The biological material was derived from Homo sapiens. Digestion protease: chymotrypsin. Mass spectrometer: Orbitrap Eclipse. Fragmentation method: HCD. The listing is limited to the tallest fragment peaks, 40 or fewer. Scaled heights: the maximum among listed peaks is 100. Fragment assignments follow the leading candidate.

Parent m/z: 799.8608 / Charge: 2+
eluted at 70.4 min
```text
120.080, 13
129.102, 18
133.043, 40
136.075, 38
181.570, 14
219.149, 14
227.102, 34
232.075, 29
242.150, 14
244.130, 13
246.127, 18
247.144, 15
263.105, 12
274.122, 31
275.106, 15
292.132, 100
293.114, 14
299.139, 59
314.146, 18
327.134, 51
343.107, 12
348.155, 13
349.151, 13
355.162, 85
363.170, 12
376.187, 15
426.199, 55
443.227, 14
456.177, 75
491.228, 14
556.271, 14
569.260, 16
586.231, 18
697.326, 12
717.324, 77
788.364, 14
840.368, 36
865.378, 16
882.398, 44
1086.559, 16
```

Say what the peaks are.
y2 +C[+57.0215]L = 292.132, y3 +A = 363.170, y4 +Q = 491.228, y6 +PE = 717.324, y7 +A = 788.364, b2 +YY = 327.134, b3 +E = 456.177, b4 +I = 569.260, b5 +Q = 697.326, b7 +NA = 882.398, y2-H2O = 274.122, b7-NH3 = 865.378, a2 = 299.139, int PE = 227.102, int AC[+57.0215] = 232.075, int IQ = 242.150, int YE = 293.114, int QNA = 314.146, int PEQ = 355.162, int APEQ = 426.199, int PEQAC[+57.0215] = 586.231, C(cam) immonium = 133.043, Y immonium = 136.075

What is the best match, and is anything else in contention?
YYEIQNAPEQAC[+57.0215]L (confidence 0.99)